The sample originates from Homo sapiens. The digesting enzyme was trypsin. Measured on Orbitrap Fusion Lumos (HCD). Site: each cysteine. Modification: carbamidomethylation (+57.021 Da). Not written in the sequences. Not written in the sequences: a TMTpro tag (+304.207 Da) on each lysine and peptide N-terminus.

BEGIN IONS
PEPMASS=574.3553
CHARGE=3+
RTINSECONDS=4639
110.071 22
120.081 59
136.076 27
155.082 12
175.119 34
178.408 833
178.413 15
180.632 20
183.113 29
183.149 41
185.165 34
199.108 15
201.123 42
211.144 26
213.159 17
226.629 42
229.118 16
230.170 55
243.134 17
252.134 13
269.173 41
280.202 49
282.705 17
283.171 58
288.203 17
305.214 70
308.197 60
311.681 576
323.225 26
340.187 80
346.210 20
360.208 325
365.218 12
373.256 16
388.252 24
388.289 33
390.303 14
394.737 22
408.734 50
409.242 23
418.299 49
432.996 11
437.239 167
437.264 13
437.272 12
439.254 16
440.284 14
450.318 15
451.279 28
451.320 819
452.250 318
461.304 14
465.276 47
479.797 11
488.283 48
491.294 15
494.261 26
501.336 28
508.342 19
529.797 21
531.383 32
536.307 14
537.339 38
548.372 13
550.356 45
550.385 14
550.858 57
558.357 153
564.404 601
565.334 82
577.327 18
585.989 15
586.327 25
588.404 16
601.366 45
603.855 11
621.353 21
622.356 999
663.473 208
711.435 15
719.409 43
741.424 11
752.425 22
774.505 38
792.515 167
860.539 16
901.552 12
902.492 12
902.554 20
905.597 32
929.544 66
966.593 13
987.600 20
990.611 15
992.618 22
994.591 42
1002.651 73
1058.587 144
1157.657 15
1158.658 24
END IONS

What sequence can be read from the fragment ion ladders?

Precursor: m/z 574.3553; charge: 3+; neutral mass: 1720.044 Da.

y series from the C-terminal end, starting value H2O + H+ (19.018):
y1 451.320: +432.302 = K(+304.21)
y2 564.404: +113.084 = L/I
y3 663.473: +99.069 = V
y4 792.515: +129.042 = E
y5 905.597: +113.082 = L/I
y6 1002.651: +97.054 = P
Delta (MH+ - last y): 718.40 = unidentified residues

The b series is read from the N-terminus and starts from a proton (1.007):
b1 452.250: +451.243 = M(+15.99) with the terminal +304.21
b2 565.334: +113.084 = L/I
b3 622.356: +57.022 = G
b4 719.409: +97.053 = P
b6 929.544: +210.135 = a gap, perhaps L/I + P
b7 1058.587: +129.043 = E
b8 1157.657: +99.070 = V
The last b ion falls 545.38 short of MH+ minus water, which corresponds to a gap, perhaps K(+304.21) + L/I

Result: M[Oxidation]LGPPLEVLK, 1720.045 Da (calculated). The ladders do not distinguish L from I.

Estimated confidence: near certain, 99%
Peak identities: {"internal GP": 155.082, "internal PL-CO": 183.149, "internal VL-CO": 185.165, "internal EV-CO": 201.123, "internal PL": 211.144, "internal VL": 213.159, "internal EV": 229.118, "internal LE": 243.134, "internal GPP": 252.134, "y(2)++": 282.705, "cleaved tag": 305.214, "internal PPL": 308.197, "internal PLE": 340.187, "internal LGPP": 365.218, "y(4)-NH3++": 388.252, "internal PPLE": 437.239, "internal PLEV": 439.254, "y(1)+": 451.320, "b(1)+": 452.250, "b(2)-CH4SO+": 501.336, "internal PPLEV": 536.307, "a(2)+": 537.339, "y(7)++": 550.356, "y(7)++ isotope": 550.858, "b(3)-CH4SO+": 558.357, "y(2)+": 564.404, "b(2)+": 565.334, "b(3)+": 622.356, "y(3)+": 663.473, "b(4)+": 719.409, "y(4)-H2O+": 774.505, "y(4)+": 792.515, "a(6)+": 901.552, "y(5)+": 905.597, "b(6)+": 929.544, "b(7)-CH4SO+": 994.591, "y(6)+": 1002.651, "b(7)+": 1058.587, "b(8)+": 1157.657}